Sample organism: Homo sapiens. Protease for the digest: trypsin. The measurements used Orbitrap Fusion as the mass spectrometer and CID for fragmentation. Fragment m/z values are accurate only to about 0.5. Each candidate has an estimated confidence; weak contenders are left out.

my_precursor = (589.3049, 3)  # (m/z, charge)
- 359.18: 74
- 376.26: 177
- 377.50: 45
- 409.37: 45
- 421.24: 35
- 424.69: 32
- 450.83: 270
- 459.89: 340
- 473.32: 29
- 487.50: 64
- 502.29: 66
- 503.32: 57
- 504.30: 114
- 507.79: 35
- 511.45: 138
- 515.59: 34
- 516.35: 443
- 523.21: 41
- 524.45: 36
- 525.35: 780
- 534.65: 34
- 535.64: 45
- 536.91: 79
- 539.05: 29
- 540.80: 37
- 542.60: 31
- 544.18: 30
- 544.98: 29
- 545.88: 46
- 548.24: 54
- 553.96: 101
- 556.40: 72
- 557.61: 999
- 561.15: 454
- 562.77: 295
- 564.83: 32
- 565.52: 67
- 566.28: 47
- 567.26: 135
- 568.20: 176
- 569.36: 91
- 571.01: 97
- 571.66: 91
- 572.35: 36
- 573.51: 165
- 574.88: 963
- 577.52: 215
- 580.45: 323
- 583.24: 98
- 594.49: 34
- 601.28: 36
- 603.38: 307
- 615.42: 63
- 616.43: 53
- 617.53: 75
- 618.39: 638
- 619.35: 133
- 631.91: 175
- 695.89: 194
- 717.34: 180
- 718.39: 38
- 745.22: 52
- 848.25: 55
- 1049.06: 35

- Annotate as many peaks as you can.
  b8++ 574.88; b7++ 525.35; y4+ 618.39; y3+ 561.15; b7-H2O++ 516.35; b6++ 459.89; b9++ 603.38; b6-H2O++ 450.83; b11++ 695.89; y5+ 717.34; y1+ 376.26; b10++ 631.91; y4+ isotope 619.35; y2+ 504.30; precursor-H2O+++ 583.24; b3-H2O+ 523.21; y5+ isotope 718.39; y4-NH3+ 601.28; y6++ 424.69

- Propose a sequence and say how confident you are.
  * [+229.1629]-SHSM[+15.9949]ETMVGGQK[+229.1629] | 0.98

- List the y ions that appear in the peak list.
  y1, y2, y3, y4, y5 and y6.